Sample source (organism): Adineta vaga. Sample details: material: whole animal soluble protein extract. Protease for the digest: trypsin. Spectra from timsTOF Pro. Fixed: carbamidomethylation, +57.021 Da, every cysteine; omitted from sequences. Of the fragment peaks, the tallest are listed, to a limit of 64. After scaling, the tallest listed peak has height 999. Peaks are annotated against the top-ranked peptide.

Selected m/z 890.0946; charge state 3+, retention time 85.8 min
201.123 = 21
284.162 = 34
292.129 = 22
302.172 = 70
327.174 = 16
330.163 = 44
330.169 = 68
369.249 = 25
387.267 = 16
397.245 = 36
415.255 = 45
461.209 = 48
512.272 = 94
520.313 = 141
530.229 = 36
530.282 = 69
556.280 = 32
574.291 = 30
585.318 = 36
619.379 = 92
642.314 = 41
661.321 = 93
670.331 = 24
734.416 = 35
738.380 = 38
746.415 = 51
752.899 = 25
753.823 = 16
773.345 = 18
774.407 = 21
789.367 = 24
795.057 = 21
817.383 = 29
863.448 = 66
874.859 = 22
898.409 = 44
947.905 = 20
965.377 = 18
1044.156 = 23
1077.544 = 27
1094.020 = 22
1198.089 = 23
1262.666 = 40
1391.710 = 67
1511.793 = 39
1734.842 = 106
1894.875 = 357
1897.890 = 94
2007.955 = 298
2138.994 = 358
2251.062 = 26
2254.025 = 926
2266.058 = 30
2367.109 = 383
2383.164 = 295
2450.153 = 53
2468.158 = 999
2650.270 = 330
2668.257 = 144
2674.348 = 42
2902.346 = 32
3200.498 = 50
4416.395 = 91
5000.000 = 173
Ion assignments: 520.313: y4; 619.379: y5; 734.416: y6; 863.448: y7; 1077.544: y9; 1894.875: y16; 947.905: y16++; 2007.955: y17; 2138.994: y18; 2254.025: y19; 2367.109: y20; 2468.158: y21; 201.123: b2; 302.172: b3; 415.255: b4; 530.282: b5; 661.321: b6; 774.407: b7; 2450.153: y21-H2O; 284.162: b3-H2O; 397.245: b4-H2O; 512.272: b5-H2O; 746.415: a7; 461.209: int TLDM
Ranking: {"SLTLDMLCEDLEGNDVEDVPYIK": "90%"}
PTMs: only the fixed ones; Formula: C114H182N26O43S2; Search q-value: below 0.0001; Neutral mass: 2667.262 Da